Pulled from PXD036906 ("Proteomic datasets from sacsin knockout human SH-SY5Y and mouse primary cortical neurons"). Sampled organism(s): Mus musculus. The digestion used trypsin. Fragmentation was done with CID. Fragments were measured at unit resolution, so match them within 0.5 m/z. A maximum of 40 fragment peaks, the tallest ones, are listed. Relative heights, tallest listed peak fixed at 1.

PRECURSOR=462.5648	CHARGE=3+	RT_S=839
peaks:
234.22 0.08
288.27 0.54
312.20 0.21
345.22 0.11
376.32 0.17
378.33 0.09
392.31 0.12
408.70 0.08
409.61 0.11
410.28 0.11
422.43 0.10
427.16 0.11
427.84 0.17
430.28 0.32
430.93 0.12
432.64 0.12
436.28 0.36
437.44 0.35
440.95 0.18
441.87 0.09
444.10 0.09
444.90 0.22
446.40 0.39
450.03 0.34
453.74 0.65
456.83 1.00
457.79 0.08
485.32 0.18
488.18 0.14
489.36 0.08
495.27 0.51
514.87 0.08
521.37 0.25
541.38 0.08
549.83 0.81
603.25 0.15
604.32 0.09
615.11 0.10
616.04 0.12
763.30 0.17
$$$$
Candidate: (tmt)-QHQC(cam)DAELR, probability 99%
Molecular formula: C53[13C]4H93N18[15N]O19S; Monoisotopic mass: 1384.6720 Da; Precursor error: +0.4 ppm; Matched intensity: 51%; Backbone bonds with an ion: 7 of 8; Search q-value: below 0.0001; From protein: Voltage-dependent N-type calcium channel subunit alpha-1B (Cacna1b, O55017); Species: Mus musculus; Precursor neutral mass: 1384.673 Da
Ion assignments:
288.27	y2
312.20	b3²⁺
392.31	b4²⁺
446.40	y7²⁺
450.03	b5²⁺
456.83	prec-H2O³⁺
485.32	b6²⁺
488.18	y4
495.27	b2
514.87	y8²⁺
549.83	b7²⁺
603.25	y5
763.30	y6